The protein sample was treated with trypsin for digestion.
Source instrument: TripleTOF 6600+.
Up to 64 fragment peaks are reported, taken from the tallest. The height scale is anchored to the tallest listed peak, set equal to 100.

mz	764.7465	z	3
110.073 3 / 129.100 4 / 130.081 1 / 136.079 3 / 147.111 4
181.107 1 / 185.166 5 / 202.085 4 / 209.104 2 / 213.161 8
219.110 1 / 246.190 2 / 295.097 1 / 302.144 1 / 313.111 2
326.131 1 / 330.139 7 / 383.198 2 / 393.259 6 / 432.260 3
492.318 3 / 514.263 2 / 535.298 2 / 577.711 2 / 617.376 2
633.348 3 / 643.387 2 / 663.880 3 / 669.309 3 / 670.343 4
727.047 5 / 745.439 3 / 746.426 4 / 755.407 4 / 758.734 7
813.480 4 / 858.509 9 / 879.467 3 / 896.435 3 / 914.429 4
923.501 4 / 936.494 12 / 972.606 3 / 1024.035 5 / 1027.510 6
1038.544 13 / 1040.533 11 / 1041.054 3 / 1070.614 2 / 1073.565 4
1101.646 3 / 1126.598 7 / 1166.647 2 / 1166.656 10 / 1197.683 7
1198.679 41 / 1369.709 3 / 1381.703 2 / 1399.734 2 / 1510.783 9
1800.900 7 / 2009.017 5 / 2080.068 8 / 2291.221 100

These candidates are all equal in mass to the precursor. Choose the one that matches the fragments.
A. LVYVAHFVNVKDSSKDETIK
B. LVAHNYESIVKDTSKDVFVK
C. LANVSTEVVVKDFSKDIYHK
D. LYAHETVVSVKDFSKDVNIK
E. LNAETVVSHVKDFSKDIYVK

LVAHNYESIVKDTSKDVFVK, choice B. Counting the matched b and y ions gives 5 for A, 21 for B, 3 for C, 2 for D and 3 for E.

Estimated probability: 0.99
Assigned peaks: y1 at 147.111 | y4 at 492.318 | y8 at 923.501 | y9 at 1038.544 | y10 at 1166.647 | y11(2+) at 633.348 | y15(2+) at 879.467 | y16(2+) at 936.494 | y17 at 2009.017 | y18 at 2080.068 | y18(2+) at 1040.533 | y19(3+) at 727.047 | b2 at 213.161 | b5 at 535.298 | b8 at 914.429 | b9 at 1027.510 | b9(2+) at 514.263 | b10 at 1126.598 | b12 at 1369.709 | b16 at 1800.900 | b18(2+) at 1024.035 | b19(2+) at 1073.565 | b8-18 at 896.435 | a2 at 185.166 | parent-18(3+) at 758.734 | immonium H at 110.073